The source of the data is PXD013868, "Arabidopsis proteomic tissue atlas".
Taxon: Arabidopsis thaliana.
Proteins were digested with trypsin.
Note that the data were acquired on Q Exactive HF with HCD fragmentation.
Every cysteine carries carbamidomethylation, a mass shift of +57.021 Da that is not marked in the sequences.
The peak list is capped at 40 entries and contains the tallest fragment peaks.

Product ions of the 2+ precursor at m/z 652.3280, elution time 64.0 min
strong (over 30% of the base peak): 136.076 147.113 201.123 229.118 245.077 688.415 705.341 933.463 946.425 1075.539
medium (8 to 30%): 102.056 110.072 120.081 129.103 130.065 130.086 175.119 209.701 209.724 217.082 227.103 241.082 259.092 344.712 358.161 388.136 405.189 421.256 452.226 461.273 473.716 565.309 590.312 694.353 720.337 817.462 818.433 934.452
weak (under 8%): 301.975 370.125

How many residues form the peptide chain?
11 amino acid residues.

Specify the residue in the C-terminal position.
Arginine (R).

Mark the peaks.
  175.119 y1 +R
  421.256 y3 +FV
  688.415 y6 +PAV
  344.712 y6++
  817.462 y7 +E
  1075.539 y9 +EE
  229.118 b2 +VE
  358.161 b3 +E
  201.123 a2
  370.125 internal EEE-H2O
  388.136 internal EEE
  102.056 immonium E
  120.081 immonium F

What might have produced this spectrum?
VEEEEPAVFVR - 99%

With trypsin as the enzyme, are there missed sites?
Missed cleavages: none.

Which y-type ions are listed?
y1, y3, y6, y7 and y9.

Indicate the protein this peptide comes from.
DExH-box ATP-dependent RNA helicase DExH7, chloroplastic (At1g58060, F4I9Q5), residues 159 to 169; the same sequence is also encoded elsewhere (other genes: 2).